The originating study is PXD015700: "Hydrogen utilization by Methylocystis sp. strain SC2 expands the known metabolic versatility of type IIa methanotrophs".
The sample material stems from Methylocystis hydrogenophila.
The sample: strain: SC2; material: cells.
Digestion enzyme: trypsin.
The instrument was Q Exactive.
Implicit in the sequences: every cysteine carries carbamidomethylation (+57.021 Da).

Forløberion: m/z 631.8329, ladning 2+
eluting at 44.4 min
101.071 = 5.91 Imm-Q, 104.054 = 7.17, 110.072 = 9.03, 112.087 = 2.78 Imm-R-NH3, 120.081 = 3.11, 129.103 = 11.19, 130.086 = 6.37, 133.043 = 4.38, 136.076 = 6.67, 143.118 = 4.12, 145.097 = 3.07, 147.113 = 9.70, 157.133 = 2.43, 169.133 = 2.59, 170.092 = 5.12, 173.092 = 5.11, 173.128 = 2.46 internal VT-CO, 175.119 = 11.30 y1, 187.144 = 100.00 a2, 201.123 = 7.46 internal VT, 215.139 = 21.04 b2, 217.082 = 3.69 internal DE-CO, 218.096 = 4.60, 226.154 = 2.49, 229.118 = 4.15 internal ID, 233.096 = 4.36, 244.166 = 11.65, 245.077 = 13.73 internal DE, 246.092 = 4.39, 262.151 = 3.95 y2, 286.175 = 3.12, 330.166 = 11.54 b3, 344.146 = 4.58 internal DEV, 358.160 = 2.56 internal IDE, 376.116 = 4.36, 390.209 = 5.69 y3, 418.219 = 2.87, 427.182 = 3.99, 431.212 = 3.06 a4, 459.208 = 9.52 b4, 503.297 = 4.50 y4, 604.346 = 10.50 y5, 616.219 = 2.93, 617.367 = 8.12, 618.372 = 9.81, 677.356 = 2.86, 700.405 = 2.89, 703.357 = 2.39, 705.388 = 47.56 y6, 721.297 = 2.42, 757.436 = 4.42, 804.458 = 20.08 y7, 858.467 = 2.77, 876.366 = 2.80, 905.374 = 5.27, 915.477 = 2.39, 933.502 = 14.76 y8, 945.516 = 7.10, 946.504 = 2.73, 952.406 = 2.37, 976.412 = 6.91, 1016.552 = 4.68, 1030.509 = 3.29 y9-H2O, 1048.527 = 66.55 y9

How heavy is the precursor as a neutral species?
1261.651 Da, where the mass equals 2 times (m/z − 1.00728).

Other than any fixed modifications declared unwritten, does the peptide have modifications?
No, none.

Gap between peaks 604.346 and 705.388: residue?
The interval measures 101.042 and matches threonine (T), residue mass 101.048.

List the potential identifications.
1. TIDEVTTLQSR (almost certain, 99%)

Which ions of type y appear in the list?
y1, y2, y3, y4, y5, y6, y7, y8 and y9.